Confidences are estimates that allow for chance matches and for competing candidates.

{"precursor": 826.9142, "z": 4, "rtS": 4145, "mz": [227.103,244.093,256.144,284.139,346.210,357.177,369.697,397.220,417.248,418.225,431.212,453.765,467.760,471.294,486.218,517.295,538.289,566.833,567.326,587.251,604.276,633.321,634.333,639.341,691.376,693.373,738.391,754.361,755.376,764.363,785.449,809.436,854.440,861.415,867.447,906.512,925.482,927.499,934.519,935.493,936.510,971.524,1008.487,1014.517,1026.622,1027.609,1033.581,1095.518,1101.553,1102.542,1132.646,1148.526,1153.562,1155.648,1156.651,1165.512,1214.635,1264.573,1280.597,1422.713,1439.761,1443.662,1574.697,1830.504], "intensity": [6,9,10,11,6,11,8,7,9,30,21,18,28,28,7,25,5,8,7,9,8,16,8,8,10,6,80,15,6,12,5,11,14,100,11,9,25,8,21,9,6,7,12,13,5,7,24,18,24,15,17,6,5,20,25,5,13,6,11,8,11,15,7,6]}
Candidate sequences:
#1 AAIRDPNPVVVLENELMYGQSFPMSEAAQK (99%)
PTMs: none; Molecular formula: C145H230N38O46S2; Theoretical neutral mass: 3303.6268 Da; Precursor mass error: +0.3 ppm; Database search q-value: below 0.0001; Order not shown by the fragments: A1-N7, L12-E15, G19-Q20, S25-E26, A28-K30
Assignments:
861.415  y8
738.391  b7
418.225  b8++
467.760  b9++
517.295  b10++
1033.581  b10
934.519  b9
431.212  y8++
1095.518  y10
1132.646  b11
633.321  y6
1443.662  y13
1008.487  y9
764.363  y7
809.436  b15++
1280.597  y12
357.177  int. LEN
587.251  int. PMSEAA
244.093  int. EN
417.248  y4
369.697  b7++
566.833  b11++
1574.697  y14
486.218  int. LENE
346.210  y3

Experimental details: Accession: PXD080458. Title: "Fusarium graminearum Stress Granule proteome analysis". Taxonomy: Fusarium graminearum. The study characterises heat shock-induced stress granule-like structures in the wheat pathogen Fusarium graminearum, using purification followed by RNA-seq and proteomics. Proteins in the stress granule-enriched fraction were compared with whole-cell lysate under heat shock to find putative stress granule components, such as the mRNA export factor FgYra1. The sample: extract: stress granule-enriched fraction. The protease here was trypsin. The mass spectrometer was Q Exactive.